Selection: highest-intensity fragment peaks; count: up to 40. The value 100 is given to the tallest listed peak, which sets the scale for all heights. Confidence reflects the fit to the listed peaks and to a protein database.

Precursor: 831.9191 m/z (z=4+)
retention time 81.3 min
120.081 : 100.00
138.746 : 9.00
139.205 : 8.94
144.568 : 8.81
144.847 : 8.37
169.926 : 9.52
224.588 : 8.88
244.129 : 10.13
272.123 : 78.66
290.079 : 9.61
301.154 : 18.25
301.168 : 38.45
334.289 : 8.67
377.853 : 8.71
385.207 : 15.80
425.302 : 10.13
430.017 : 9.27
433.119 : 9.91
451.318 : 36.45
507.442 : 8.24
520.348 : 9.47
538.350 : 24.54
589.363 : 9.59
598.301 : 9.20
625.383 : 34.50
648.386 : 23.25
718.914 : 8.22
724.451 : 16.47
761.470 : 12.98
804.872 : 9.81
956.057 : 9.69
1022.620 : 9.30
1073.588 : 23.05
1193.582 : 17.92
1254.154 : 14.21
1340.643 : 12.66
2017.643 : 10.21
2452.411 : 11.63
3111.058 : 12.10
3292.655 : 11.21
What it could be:
1. (tmtpro)-TIELSDDDFLGEC(cam)EC(cam)TLGQIVSSK(tmtpro)	0.90
Modified residues: a TMTpro tag on the N-terminus, carbamidomethylation on C13, carbamidomethylation on C15 and a TMTpro tag on K24 | Calculated mass: 3323.6398 Da | Error: +2.2 ppm | Source protein: Copine-3 (CPNE3, O75131) | Taxon: Homo sapiens | Neutral mass: 3323.647 Da
Interpreted peaks: immonium F = 120.081, y1 = 451.318, y3 = 625.383, y2 = 538.350, b3 = 648.386, b8 = 1193.582, y4 = 724.451, b4 = 761.470, b9 = 1340.643, internal-SDDD = 433.119, internal-EC(cam) = 290.079, y7 = 1022.620

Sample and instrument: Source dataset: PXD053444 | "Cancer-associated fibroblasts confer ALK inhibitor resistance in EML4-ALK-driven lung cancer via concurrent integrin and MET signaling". The sample is from Homo sapiens. Experimental condition: run type: fraction series; extract: whole proteome (no phospho-enrichment); tmt channels: vehicle (DMSO) or ALK inhibitor (AL1), monoculture or coculture with fibroblasts, 4 replicates each; fraction: 11. Digested with trypsin. The instrument in this experiment was Q Exactive; ions were fragmented by HCD.